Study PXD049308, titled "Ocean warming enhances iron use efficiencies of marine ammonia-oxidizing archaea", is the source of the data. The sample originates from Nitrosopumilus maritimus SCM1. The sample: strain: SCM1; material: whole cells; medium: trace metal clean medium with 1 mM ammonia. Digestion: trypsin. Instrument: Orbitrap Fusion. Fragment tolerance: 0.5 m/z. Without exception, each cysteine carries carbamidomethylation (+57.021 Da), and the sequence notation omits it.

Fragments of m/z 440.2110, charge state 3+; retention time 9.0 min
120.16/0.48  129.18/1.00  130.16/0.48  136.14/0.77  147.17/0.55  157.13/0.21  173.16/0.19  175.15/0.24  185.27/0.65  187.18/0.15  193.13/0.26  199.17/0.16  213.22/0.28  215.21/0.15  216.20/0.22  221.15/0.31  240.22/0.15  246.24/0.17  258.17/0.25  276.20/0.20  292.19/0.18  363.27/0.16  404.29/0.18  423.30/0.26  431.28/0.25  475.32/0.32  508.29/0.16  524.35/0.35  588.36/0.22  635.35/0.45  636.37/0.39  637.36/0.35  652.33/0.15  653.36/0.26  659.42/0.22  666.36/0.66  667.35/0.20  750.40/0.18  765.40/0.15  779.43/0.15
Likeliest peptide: SKEYSAETFEK
Assignment confidence: near certain
Modified residues: none | Precursor mass error: +1.7 ppm | Intensity explained: 47% | Bond coverage: 8 of 10 | Order not fixed by the main ion series: S1-K2, S5-A6
Fragment ions:
120.16 → imm(F)
129.18 → y_1-H2O
136.14 → imm(Y)
147.17 → y_1
173.16 → b_3(2+)
199.17 → b_2-NH3
216.20 → b_2
258.17 → y_2-H2O
276.20 → y_2
423.30 → y_3
508.29 → b_4
524.35 → y_4
653.36 → y_5
666.36 → b_6
667.35 → b_6 iso1